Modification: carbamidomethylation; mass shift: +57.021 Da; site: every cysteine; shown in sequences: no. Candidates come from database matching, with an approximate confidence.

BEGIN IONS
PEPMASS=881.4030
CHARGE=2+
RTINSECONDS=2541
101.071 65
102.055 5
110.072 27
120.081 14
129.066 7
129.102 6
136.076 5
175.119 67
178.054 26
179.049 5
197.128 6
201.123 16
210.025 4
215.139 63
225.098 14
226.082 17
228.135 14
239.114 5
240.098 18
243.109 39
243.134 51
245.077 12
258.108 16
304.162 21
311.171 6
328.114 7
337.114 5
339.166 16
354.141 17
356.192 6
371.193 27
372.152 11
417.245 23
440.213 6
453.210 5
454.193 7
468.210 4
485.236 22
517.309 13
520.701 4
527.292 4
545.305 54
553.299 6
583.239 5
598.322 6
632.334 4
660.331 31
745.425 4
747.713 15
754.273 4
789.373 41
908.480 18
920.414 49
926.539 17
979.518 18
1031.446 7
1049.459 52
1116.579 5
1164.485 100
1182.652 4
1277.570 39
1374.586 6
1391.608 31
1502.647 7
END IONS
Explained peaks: 175.12 (y1), 304.16 (y2), 417.25 (y3), 545.31 (y4), 660.33 (y5), 789.37 (y6), 920.41 (y7), 1049.46 (y8), 1164.49 (y9), 1277.57 (y10), 1391.61 (y11), 243.13 (b2), 371.19 (b3), 485.24 (b4), 598.32 (b5), 527.29 (y4-H2O), 1031.45 (y8-H2O), 1374.59 (y11-NH3), 1502.65 (y12-NH3), 468.21 (b4-NH3), 215.14 (a2), 228.14 (internal-NL), 240.10 (internal-EQ-H2O), 243.11 (internal-QN), 245.08 (internal-DE), 258.11 (internal-EQ), 354.14 (internal-EQN-H2O), 356.19 (internal-QNL), 372.15 (internal-EQN), 101.07 (imm Q), 102.06 (imm E)
Hits:
1) LEQNLDEMEDQLER - 0.99
Monoisotopic mass: 1760.7887 Da | Share of listed intensity explained: 74% | Cleavages seen: 12 of 13 | Order not fixed by the main ion series: L1-E2

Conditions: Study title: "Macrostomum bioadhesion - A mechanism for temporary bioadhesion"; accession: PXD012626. The analysed material came from Macrostomum lignano. Sample details: strain: DV1; material: tail tissue; extract: deglycosylated. The protease here was trypsin. Spectra were recorded on Q Exactive using HCD fragmentation.